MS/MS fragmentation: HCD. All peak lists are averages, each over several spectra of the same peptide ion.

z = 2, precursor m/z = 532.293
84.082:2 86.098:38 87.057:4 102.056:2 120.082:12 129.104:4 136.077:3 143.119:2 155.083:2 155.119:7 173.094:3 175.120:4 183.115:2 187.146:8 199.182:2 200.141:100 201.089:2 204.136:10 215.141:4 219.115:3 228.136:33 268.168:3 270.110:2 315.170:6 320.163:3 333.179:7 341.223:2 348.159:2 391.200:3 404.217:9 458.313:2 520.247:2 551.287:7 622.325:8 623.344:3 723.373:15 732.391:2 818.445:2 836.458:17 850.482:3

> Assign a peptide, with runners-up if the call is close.
[+57.0215]-GLLTAFAEGK
Match confidence: 0.99

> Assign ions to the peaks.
[(84.082, "imm(K-17)"), (86.098, "imm(L/I)"), (87.057, "a1"), (102.056, "imm(E)"), (120.082, "imm(F)"), (129.104, "y1-18"), (155.083, "internal-TA-18"), (173.094, "internal-TA"), (187.146, "internal-LT-28"), (200.141, "a2"), (201.089, "internal-AE"), (204.136, "y2"), (215.141, "internal-LT"), (219.115, "internal-AF"), (228.136, "b2"), (315.170, "y3-18"), (320.163, "internal-TAF"), (333.179, "y3"), (341.223, "b3"), (348.159, "internal-FAE"), (391.200, "internal-TAFA"), (404.217, "y4"), (551.287, "y5"), (622.325, "y6"), (723.373, "y7"), (818.445, "y8-18"), (836.458, "y8")]

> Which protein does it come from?
DNA polymerase I (polA, P00582), residues 722 to 731.

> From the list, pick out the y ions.
y2, y3, y4, y5, y6, y7 and y8.

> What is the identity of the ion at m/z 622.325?
Peak at m/z 622.325, assigned y6: the last 6 residues (AFAEGK), charge 1+.

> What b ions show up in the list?
b2 and b3.